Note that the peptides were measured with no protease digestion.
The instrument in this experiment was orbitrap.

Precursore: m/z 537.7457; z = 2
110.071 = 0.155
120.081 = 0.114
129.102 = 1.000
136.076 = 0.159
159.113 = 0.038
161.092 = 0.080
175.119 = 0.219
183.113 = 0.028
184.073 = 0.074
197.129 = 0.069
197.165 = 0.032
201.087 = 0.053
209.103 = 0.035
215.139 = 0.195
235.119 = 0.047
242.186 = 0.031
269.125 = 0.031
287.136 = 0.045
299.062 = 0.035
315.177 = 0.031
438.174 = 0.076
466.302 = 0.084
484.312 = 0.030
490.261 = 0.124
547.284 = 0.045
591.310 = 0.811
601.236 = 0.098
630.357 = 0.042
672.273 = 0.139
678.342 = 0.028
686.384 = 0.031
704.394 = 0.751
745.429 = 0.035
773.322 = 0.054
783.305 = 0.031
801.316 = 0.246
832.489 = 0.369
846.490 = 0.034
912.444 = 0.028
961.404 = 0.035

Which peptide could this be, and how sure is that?
HANDYAEIAA
Probability correct: 0.99

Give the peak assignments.
110.071 imm(H) | 136.076 imm(Y) | 161.092 y2 | 209.103 b2 | 438.174 b4 | 601.236 b5 | 672.273 b6 | 773.322 a7 | 783.305 b7-H2O | 801.316 b7

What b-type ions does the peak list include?
b2, b4, b5, b6 and b7.

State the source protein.
Transmembrane emp24 domain-containing protein 9 (TMED9, Q9BVK6), residues 148 to 157.